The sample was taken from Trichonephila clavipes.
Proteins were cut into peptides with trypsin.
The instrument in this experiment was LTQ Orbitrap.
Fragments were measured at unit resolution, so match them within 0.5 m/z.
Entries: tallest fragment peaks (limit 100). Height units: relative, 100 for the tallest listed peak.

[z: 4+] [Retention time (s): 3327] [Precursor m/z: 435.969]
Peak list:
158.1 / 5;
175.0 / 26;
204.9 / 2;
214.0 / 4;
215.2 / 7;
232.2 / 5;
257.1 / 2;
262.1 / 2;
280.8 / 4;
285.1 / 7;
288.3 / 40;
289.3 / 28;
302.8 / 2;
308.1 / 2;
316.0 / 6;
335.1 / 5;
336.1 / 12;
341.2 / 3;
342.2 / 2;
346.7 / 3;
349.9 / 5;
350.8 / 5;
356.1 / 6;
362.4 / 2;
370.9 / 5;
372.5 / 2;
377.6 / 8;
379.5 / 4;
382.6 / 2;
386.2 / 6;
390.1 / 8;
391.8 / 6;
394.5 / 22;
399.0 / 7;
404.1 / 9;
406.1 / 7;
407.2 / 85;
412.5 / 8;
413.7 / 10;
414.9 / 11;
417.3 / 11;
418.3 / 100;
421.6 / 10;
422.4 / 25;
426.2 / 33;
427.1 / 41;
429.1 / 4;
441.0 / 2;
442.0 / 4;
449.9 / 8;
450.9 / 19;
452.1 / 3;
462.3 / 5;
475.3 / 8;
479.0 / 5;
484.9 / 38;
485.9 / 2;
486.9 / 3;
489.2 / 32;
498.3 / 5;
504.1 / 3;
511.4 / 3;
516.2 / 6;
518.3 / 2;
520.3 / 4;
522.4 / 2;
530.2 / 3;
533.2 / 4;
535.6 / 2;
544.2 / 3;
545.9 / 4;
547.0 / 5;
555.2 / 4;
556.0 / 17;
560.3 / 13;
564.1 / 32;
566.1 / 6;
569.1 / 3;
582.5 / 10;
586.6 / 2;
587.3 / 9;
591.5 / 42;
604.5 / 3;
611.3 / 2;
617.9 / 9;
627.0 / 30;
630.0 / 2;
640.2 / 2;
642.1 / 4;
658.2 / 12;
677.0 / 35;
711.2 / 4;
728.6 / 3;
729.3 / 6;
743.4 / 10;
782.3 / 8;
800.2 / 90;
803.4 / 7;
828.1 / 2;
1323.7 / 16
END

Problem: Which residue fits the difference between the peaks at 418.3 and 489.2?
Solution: A residue mass of 71.0, that of alanine (A), matches the observed gap of 70.9.

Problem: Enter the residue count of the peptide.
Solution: 21 amino acid residues.

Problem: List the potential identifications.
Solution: GRGPGGESGAAAAAAAAEGGR
Confidence in the match: 0.90

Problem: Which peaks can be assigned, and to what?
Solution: 418.3 -> y4, 407.2 -> b5-H2O, 591.5 -> b15 2+, 484.9 -> b12 2+, 489.2 -> y5, 627.0 -> b16 2+, 175.0 -> y1, 556.0 -> b14 2+, 1323.7 -> b17, 560.3 -> y6, 582.5 -> b15-H2O 2+, 413.7 -> b10 2+ or y10-H2O 2+, 617.9 -> b16-H2O 2+, 158.1 -> y1-NH3, 232.2 -> y2, 520.3 -> b13 2+, 611.3 -> b7, 522.4 -> y13 2+